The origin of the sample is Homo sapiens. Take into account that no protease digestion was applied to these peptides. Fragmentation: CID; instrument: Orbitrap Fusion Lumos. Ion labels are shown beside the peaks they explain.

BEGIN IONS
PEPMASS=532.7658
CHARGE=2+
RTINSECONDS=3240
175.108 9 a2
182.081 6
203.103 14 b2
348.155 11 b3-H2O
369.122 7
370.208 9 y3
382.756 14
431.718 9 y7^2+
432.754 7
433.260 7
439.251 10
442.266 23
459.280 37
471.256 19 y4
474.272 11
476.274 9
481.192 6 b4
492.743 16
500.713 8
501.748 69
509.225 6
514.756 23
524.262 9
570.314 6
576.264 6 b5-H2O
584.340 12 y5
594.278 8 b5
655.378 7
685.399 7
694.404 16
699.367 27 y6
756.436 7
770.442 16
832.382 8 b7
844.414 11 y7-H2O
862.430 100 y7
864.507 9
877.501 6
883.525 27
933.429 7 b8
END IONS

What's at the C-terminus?
Leucine or isoleucine [L/I].

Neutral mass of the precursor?
Computed: 1063.517 Da. Method: (m/z − 1.00728) × 2.

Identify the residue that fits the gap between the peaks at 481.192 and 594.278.
Gap 113.086: leucine or isoleucine (L/I), residue mass 113.084.

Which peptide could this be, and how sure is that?
TTYDLTHTL
Match probability: 99%